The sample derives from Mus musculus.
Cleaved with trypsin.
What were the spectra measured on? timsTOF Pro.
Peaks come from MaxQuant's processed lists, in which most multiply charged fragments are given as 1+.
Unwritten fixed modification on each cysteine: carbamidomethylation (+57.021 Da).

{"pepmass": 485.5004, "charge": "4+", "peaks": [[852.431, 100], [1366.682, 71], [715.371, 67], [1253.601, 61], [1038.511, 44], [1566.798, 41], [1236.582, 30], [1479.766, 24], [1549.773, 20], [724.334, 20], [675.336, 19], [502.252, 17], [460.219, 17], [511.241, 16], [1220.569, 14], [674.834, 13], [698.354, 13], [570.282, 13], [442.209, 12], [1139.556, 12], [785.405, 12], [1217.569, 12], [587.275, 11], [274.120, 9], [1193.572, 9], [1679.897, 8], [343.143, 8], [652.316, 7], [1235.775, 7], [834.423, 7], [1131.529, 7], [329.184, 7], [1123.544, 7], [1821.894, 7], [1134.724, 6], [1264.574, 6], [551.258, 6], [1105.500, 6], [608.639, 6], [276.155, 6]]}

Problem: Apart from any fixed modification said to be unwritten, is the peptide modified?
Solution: Nope.

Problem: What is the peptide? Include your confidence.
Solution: {"VCLSILNTWHGRPEEK": "confident, 99%"}

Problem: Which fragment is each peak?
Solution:
852.431  y7+
1366.682  y11+
715.371  y6+
1253.601  y10+
1038.511  y8+
1566.798  y13+
1236.582  y10-NH3+
1479.766  y12+
1549.773  y13-NH3+
675.336  y11-NH3++
502.252  y4+
460.219  b4+
511.241  y8-NH3++
674.834  y11-H2O++
570.282  y9++
442.209  b4-H2O+
1139.556  y9+
274.120  int CL
834.423  y7-H2O+
329.184  int LNT
1821.894  y15-H2O+
276.155  y2+

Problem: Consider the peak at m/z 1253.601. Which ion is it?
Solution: Ion: y10+. m/z: 1253.601. Corresponds to the last 10 residues (NTWHGRPEEK), charge 1+.